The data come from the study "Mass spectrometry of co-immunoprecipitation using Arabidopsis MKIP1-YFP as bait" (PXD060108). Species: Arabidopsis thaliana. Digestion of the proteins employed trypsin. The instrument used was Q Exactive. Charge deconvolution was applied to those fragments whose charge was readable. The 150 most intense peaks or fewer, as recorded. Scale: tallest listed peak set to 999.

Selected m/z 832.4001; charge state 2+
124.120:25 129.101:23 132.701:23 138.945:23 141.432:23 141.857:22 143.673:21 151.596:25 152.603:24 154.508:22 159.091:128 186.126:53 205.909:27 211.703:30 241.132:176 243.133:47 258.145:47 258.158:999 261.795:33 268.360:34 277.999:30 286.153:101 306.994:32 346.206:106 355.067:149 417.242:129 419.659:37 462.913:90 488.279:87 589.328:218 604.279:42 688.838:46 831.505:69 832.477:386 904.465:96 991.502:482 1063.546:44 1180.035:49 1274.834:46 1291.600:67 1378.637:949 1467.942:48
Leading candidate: WVSDNASSDITAAAQK - 0.99
Formula: C70H110N20O27
Theoretical neutral mass: 1662.7849 Da
Share of listed intensity explained: 67%
Bond coverage: 8 of 15
Observed mass: 1662.786 Da
Order not shown by the fragments: W1-V2, D4-A6, S8-I10, A14-K16
Labelled peaks: 129.101 (y1-H2O+) | 159.091 (immonium W) | 258.145 (y2-NH3+) | 258.158 (a2+) | 286.153 (b2+) | 346.206 (y3+) | 417.242 (y4+) | 488.279 (y5+) | 589.328 (y6+) | 904.465 (y9+) | 991.502 (y10+) | 1291.600 (y13+) | 1378.637 (y14+)